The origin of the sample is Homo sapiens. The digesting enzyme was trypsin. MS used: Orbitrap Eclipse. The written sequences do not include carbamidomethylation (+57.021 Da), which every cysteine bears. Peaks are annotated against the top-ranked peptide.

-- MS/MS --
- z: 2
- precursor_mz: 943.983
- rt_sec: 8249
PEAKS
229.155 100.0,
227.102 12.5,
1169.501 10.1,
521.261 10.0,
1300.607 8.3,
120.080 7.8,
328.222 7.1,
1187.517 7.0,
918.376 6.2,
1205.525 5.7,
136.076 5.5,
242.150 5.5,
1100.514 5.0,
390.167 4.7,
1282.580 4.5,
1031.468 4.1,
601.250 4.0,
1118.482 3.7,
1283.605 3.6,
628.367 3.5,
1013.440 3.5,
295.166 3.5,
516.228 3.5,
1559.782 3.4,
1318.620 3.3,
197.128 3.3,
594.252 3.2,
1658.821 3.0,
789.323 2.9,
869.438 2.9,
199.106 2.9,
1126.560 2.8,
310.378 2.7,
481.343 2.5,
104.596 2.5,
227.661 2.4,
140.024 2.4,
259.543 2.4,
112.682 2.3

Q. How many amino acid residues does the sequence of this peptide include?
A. 17 amino acid residues.

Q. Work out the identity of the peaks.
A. 229.155 [y2] | 328.222 [y3] | 789.323 [b7] | 918.376 [b8] | 1031.468 [b9] | 1118.482 [b10] | 1205.525 [b11] | 1318.620 [b12] | 1559.782 [b14] | 1658.821 [b15] | 1013.440 [b9-H2O] | 1187.517 [b11-H2O] | 1300.607 [b12-H2O] | 197.128 [int VP] | 242.150 [int LQ]

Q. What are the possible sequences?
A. TSIEDQDELSSLLQVPL
P(correct): 99%
Close rivals: -

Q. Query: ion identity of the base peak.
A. It is y2 at m/z 229.155: the last 2 residues (PL), charge 1+.

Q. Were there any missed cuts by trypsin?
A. None were missed.

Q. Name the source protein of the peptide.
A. Eukaryotic translation initiation factor 6 (EIF6, P56537), residues 165 to 181.